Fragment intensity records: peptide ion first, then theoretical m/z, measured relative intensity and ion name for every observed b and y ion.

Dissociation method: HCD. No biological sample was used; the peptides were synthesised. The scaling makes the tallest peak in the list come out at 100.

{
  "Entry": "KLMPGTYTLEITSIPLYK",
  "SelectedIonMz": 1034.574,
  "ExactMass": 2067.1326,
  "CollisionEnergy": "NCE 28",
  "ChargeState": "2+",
  "mz_values": [147.1128, 242.1863, 310.1761, 373.2268, 520.3130, 628.3487, 633.3970, 720.4291, 791.4120, 821.4767, 848.4638, 892.4597, 913.9841, 934.5608, 1005.5438, 1063.6034, 1134.5863, 1247.6704, 1277.7351, 1348.7181, 1440.7985, 1548.8342, 1695.9204],
  "intensity_values": [3, 2, 18, 44, 100, 3, 2, 8, 5, 9, 34, 2, 31, 7, 3, 8, 6, 6, 9, 3, 2, 23, 23],
  "label": ["y1", "b2", "y2", "b3", "y4", "b6", "y5", "y6", "b7", "y7", "y15^2+", "b8", "y16^2+", "y8", "b9", "y9", "b10", "b11", "y11", "b12", "y12", "b14", "y15"]
}

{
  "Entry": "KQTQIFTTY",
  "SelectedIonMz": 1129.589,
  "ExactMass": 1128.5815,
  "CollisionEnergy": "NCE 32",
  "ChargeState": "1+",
  "mz_values": [257.1608, 283.1288, 384.1765, 486.2671, 531.2449, 599.3511, 644.3290, 746.4196, 772.3876, 847.4672, 873.4352, 948.5149],
  "intensity_values": [27, 13, 5, 37, 7, 100, 4, 61, 3, 36, 3, 29],
  "label": ["b2", "y2", "y3", "b4", "y4", "b5", "y5", "b6", "y6", "b7", "y7", "b8"]
}

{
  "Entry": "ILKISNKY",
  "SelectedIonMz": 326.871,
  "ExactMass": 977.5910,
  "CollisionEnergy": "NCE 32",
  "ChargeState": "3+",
  "mz_values": [182.0812, 310.1761, 355.2704, 376.7187, 424.2191, 511.2511, 624.3351, 752.4301],
  "intensity_values": [46, 100, 29, 24, 30, 85, 76, 37],
  "label": ["y1", "y2", "b3", "y6^2+", "y3", "y4", "y5", "y6"]
}

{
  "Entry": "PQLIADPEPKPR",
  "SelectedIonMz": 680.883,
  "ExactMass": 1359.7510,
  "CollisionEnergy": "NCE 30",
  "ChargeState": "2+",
  "mz_values": [175.1190, 226.1186, 272.1717, 339.2027, 452.2867, 497.3195, 523.3239, 568.3271, 632.3564, 638.3508, 723.4148, 838.4418, 864.4462, 909.4789, 1022.5629, 1135.6470, 1263.7056],
  "intensity_values": [5, 51, 4, 41, 12, 30, 4, 4, 6, 22, 100, 12, 3, 30, 26, 30, 2],
  "label": ["y1", "b2", "y2", "b3", "b4", "y4", "b5", "y10^2+", "y11^2+", "b6", "y6", "y7", "b8", "y8", "y9", "y10", "y11"]
}

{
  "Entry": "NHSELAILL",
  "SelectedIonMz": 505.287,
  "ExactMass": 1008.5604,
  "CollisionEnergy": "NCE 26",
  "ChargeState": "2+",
  "mz_values": [132.1019, 245.1860, 252.1091, 326.6561, 383.1981, 439.7402, 468.1837, 581.2678, 652.3049, 765.3890, 878.4730],
  "intensity_values": [13, 36, 3, 3, 6, 1, 2, 7, 67, 100, 18],
  "label": ["y1", "y2", "b2", "b6^2+", "b7^2+", "b8^2+", "b4", "b5", "b6", "b7", "b8"]
}

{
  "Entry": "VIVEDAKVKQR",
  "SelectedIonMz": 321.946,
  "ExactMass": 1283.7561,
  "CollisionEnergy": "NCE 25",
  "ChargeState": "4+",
  "mz_values": [175.1190, 213.1598, 243.8292, 265.6741, 303.1775, 312.2282, 329.7216, 358.2085, 365.2401, 395.9032, 422.7536, 431.2725, 487.2749, 530.3409, 536.8091, 658.4359, 729.4730, 844.4999],
  "intensity_values": [6, 12, 10, 3, 6, 1, 10, 10, 29, 1, 42, 15, 100, 21, 55, 5, 3, 3],
  "label": ["y1", "b2", "y6^3+", "y4^2+", "y2", "b3", "y5^2+", "y9^3+", "y6^2+", "y10^3+", "y7^2+", "y3", "y8^2+", "y4", "y9^2+", "y5", "y6", "y7"]
}